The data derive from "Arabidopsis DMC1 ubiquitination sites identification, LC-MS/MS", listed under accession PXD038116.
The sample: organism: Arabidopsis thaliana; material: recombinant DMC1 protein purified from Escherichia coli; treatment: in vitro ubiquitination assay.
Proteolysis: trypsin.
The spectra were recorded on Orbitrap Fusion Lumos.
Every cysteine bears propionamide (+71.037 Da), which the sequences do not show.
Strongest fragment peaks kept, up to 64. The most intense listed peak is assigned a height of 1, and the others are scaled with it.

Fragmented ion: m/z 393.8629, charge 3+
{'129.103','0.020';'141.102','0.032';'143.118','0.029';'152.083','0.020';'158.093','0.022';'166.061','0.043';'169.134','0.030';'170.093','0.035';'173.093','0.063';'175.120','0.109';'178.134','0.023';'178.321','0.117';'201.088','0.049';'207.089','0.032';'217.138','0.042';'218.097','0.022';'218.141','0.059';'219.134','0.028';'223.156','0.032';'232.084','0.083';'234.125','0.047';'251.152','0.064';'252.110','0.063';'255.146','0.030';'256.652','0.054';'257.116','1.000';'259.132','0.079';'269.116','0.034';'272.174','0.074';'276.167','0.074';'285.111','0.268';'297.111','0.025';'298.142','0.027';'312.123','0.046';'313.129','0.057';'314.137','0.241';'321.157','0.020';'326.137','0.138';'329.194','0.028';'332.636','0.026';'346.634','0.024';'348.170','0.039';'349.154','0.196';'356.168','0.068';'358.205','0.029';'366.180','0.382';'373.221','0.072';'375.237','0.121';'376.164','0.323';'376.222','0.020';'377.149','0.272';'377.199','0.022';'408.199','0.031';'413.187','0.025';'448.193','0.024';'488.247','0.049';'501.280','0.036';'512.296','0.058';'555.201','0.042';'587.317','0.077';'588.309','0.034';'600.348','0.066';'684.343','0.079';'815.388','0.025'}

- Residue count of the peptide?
  The peptide is 10 residues long.

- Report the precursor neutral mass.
  A neutral mass of 1178.567 Da follows from (m/z − 1.00728) × 3.

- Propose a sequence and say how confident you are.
  LHNMGDHVTR
Match probability: 0.99
Runners-up: n/a

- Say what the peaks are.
  175.120  y1
276.167  y2
375.237  y3
512.296  y4
256.652  y4^2
684.343  y6
815.388  y7
408.199  y7^2
356.168  y9^3
251.152  b2
158.093  y1-NH3
348.170  b3-NH3
223.156  a2